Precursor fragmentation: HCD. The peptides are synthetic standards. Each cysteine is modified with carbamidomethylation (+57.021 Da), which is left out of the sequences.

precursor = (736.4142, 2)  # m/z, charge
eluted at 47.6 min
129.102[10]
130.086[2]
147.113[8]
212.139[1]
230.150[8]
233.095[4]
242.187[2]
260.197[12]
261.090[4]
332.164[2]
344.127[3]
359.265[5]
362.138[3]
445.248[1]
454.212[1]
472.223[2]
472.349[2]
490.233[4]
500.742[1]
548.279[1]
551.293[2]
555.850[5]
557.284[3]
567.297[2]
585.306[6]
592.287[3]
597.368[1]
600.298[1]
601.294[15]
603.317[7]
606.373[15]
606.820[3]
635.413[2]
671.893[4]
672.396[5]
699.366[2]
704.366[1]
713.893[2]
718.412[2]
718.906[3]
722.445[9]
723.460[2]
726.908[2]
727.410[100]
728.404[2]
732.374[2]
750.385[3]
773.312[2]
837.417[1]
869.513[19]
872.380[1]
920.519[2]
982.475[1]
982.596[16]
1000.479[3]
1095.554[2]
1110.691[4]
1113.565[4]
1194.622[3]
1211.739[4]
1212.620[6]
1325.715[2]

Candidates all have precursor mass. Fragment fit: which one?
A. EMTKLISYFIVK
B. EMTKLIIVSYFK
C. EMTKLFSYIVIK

C fits best.

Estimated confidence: high, 99%
Annotation:
y(1): 147.113
y(2): 260.197
y(3): 359.265
y(4): 472.349
y(5): 635.413
y(6): 722.445
y(7): 869.513
y(8): 982.596
y(9): 1110.691
y(9)++: 555.850
y(10): 1211.739
y(10)++: 606.373
y(11)++: 671.893
b(2): 261.090
b(3): 362.138
b(4): 490.233
b(5): 603.317
b(6): 750.385
b(7): 837.417
b(8): 1000.479
b(8)++: 500.742
b(9): 1113.565
b(9)++: 557.284
b(10)++: 606.820
b(11): 1325.715
y(1)-H2O: 129.102
y(1)-NH3: 130.086
y(2)-H2O: 242.187
y(10)-H2O++: 597.368
b(3)-H2O: 344.127
b(4)-H2O: 472.223
b(5)-H2O: 585.306
b(6)-H2O: 732.374
b(8)-H2O: 982.475
b(9)-H2O: 1095.554
b(9)-H2O++: 548.279
b(10)-H2O: 1194.622
a(2): 233.095
precursor-H2O++: 727.410
internal TK-H2O: 212.139
internal TK: 230.150
y(11)++ isotope: 672.396